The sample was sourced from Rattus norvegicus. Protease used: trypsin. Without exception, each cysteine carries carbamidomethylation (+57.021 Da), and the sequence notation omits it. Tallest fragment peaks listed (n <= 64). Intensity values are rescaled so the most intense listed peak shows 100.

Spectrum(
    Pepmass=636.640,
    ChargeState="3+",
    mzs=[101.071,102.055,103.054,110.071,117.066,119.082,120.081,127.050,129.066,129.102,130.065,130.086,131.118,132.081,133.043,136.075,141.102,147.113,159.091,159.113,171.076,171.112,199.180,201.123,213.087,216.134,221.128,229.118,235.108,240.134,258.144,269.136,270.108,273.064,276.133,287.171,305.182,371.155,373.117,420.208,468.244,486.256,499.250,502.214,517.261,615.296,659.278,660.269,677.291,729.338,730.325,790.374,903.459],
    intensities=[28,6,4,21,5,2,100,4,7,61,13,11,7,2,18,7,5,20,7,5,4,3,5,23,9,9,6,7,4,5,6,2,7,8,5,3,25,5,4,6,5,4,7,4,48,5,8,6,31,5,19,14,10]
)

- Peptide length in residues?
  Residues: 16.

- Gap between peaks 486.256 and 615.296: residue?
  Measured gap 129.040 versus residue mass 129.043: a match to glutamate (E).

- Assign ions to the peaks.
  y1+ +K at 147.113, y3+ +GT at 305.182, y4+ +D at 420.208, y5+ +P at 517.261, y6+ +C at 677.291, y7+ +L at 790.374, y8+ +L at 903.459, b2+ +DL at 229.118, b4+ +KQ[Deamidated] at 486.256, b5+ +E at 615.296, b6+ +D at 730.325, y1-H2O+ at 129.102, y1-NH3+ at 130.086, y3-H2O+ at 287.171, y5-H2O+ at 499.250, y6-H2O+ at 659.278, y6-NH3+ at 660.269, b4-H2O+ at 468.244, a2+ at 201.123, internal-PD at 213.087, internal-KQ[Deamidated] at 258.144, internal-PDG at 270.108, internal-FQ at 276.133, internal-PDGT at 371.155, internal-CPD at 373.117, internal-KQ[Deamidated]ED at 502.214, imm(Q) at 101.071, imm(E) at 102.055, imm(F) at 120.081, imm(C(cam)) at 133.043

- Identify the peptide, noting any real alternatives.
  DLKQ[Deamidated]EDFQLLCPDGTK (confident)